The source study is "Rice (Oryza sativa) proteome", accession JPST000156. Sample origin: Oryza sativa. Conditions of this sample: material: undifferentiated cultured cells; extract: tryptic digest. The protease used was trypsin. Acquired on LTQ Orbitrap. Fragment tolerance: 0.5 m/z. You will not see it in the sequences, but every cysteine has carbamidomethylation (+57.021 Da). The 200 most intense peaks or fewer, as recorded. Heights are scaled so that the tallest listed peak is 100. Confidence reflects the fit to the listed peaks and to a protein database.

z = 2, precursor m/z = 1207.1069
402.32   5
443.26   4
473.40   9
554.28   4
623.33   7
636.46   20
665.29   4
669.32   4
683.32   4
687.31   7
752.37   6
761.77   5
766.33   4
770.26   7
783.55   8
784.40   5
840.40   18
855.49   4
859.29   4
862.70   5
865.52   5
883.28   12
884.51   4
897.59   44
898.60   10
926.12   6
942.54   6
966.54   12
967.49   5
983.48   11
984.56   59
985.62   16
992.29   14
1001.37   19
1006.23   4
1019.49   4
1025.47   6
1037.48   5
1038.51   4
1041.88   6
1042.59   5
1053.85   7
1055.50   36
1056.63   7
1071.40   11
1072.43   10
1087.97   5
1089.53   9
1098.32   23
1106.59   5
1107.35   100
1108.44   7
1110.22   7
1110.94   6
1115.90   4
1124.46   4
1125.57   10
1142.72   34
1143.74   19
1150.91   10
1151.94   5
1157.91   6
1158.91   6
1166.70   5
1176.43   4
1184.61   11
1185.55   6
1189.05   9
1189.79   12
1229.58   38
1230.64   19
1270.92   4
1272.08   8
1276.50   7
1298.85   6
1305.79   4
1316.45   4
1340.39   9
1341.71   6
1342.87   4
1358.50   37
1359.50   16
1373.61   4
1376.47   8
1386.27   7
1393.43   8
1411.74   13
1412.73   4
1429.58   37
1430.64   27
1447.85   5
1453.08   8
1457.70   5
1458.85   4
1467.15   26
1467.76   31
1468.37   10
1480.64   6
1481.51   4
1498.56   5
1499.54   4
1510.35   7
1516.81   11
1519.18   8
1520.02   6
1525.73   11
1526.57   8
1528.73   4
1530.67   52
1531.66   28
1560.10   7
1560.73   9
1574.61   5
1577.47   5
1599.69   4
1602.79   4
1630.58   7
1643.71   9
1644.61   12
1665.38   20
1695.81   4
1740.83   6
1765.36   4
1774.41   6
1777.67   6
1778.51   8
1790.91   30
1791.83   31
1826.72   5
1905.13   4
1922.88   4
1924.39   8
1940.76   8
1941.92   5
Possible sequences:
1) ISPDPIFLTAESSASGGFYAINR | firm
Modified residues: none; Elemental formula: C109H165N27O35; Monoisotopic mass: 2412.1961 Da; Share of listed intensity explained: 58%; Backbone bonds with an ion: 16 of 22; Order not shown by the fragments: P3-D4, P5-I6, S13-S15, I21-R23
Ions assigned:
402.32 → y3
473.40 → y4
623.33 → b6
636.46 → y5
752.37 → b7-H2O
770.26 → b7
783.55 → y6
784.40 → y6 iso1
840.40 → y7
855.49 → a8
865.52 → b8-H2O
883.28 → b8
897.59 → y8
898.60 → y8 iso1
966.54 → b9-H2O
984.56 → y9 or b9
1001.37 → y19^2
1055.50 → y10 or b10
1107.35 → y21^2
1124.46 → y11-H2O
1125.57 → y11-NH3
1142.72 → y11
1143.74 → y11 iso1
1150.91 → y22^2
1166.70 → b11-H2O
1184.61 → b11
1185.55 → b11 iso1
1229.58 → y12
1230.64 → y12 iso1
1358.50 → y13
1359.50 → y13 iso1
1411.74 → b14-H2O or y14-H2O
1429.58 → y14
1430.64 → y14 iso1
1516.81 → b15
1530.67 → y15
1531.66 → y15 iso1
1643.71 → y16
1644.61 → y16 iso1
1790.91 → y17
1791.83 → y17 iso1
1922.88 → b19-H2O
1940.76 → b19
1941.92 → b19 iso1